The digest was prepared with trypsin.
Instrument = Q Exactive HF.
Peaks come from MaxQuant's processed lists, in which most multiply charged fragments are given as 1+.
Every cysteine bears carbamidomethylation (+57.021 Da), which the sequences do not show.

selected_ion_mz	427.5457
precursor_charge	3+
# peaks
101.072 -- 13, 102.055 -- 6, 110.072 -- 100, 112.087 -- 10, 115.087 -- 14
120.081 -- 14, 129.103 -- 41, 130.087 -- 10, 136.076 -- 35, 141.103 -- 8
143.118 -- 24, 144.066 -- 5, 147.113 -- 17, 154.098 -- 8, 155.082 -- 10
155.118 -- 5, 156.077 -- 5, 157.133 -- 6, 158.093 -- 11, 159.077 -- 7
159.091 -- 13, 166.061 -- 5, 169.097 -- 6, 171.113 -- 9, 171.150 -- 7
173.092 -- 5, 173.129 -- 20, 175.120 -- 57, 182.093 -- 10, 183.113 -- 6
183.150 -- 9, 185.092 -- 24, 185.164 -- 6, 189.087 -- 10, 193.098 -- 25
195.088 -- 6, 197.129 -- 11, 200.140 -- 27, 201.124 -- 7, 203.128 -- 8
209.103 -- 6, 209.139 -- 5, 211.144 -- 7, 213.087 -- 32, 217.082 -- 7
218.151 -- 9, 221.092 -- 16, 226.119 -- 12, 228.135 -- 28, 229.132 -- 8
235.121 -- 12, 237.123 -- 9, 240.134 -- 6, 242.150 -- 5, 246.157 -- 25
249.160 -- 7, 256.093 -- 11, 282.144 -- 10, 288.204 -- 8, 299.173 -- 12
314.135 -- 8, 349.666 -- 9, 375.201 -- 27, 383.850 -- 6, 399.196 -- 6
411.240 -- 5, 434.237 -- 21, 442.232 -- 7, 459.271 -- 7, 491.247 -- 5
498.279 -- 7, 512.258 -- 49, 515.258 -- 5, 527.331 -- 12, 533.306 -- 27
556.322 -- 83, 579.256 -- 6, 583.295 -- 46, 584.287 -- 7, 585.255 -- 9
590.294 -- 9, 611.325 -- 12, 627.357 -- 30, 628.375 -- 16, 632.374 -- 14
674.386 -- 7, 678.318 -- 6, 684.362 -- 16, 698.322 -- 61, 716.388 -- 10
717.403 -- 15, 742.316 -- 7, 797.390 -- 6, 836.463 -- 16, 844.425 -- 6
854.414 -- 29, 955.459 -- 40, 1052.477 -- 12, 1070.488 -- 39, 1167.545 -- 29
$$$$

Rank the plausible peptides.
IPDTGVDAHEAR
How sure: 99%
Other candidates: nothing close

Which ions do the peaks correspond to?
102.06 = E immonium, 110.07 = H immonium, 112.09 = R-17 immonium, 158.09 = y1-17, 175.12 = y1, 183.15 = a2, 211.14 = b2, 229.13 = y2-17, 246.16 = y2, 314.14 = int(PDT), 349.67 = y6(2+), 375.20 = y3, 399.20 = y7(2+), 512.26 = y4, 583.30 = y5, 585.26 = int(PDTGVD), 797.39 = y7, 854.41 = y8, 955.46 = y9, 1052.48 = y10-18, 1070.49 = y10, 1167.55 = y11

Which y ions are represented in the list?
y1, y2, y3, y4, y5, y6, y7, y8, y9, y10 and y11.